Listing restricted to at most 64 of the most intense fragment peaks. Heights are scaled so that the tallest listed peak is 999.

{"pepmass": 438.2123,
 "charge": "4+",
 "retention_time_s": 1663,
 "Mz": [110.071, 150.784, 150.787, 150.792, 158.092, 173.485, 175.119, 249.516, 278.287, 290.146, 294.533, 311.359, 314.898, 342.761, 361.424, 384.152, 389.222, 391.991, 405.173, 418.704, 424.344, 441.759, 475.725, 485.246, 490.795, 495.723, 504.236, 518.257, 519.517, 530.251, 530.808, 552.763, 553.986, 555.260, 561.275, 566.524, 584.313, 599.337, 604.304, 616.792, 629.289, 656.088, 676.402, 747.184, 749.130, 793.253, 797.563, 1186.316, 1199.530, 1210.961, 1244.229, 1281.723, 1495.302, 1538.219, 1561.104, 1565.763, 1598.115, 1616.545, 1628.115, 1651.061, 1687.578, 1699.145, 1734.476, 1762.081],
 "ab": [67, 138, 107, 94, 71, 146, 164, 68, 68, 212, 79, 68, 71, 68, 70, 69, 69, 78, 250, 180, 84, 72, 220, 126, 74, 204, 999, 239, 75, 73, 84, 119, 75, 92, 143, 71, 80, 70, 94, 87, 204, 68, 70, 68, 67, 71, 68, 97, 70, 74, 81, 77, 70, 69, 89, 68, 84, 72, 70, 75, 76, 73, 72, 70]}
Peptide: RAQEVHDNGPQLDDR [99%]
PTMs: none; Share of listed intensity explained: 46%; Cleavages seen: 10 of 14; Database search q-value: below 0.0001; Precursor neutral mass: 1748.820 Da
Identified fragments:
Imm-H	110.071
y1-17	158.092
y1	175.119
y2	290.146
internal-DNGP	384.152
y3	405.173
b7^2	418.704
b8^2	475.725
b4	485.246
b9-17^2	495.723
b9^2	504.236
y4	518.257
b10^2	552.763
b5	584.313
b11^2	616.792
y5-17	629.289

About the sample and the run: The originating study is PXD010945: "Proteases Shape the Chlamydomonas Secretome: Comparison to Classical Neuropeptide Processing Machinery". The sample was obtained from Chlamydomonas reinhardtii. Sample details: material: soluble secretome of mating gametes; extract: SDS-PAGE gel slice, tryptic digest. Enzyme: trypsin. The measurements were made on Orbitrap Fusion.